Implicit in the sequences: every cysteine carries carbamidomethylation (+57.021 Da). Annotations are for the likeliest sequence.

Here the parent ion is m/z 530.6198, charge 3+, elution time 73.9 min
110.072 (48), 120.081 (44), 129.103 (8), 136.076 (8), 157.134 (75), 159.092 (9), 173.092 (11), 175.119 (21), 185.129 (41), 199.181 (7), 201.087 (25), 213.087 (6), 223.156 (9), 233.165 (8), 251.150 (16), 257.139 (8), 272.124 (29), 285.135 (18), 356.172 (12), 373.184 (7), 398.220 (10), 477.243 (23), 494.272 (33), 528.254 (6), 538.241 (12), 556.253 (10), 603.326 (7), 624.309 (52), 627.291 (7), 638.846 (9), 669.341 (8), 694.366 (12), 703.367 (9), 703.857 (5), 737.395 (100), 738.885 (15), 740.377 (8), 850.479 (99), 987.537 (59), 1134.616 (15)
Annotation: 175.119 [y1], 477.243 [y4], 624.309 [y5], 737.395 [y6], 850.479 [y7], 987.537 [y8], 494.272 [y8++], 1134.616 [y9], 638.846 [y11++], 703.367 [y12++], 738.885 [y13++], 185.129 [b2], 740.377 [b7], 373.184 [y3-NH3], 694.366 [y12-H2O++], 157.134 [a2], 173.092 [int. AE-CO], 201.087 [int. AE], 223.156 [int. HL-CO], 251.150 [int. HL], 257.139 [int. FH-CO], 272.124 [int. AEA], 285.135 [int. FH], 356.172 [int. AFH], 398.220 [int. FHL], 110.072 [immonium H], 120.081 [immonium F]
Top candidate: LAEAAFHLLFSNTR, probability 0.99
Chemical formula: C73H112N20O20 | Theoretical neutral mass: 1588.8362 Da | Precursor error: +0.9 ppm | Intensity explained: 89% | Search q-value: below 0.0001 | Precursor neutral mass: 1588.838 Da | Residues whose order the peaks leave open: S11-T13

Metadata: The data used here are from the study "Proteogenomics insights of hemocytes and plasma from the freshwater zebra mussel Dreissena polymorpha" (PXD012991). Organism(s): Dreissena polymorpha. The proteins were cleaved with trypsin. Which instrument? Q Exactive.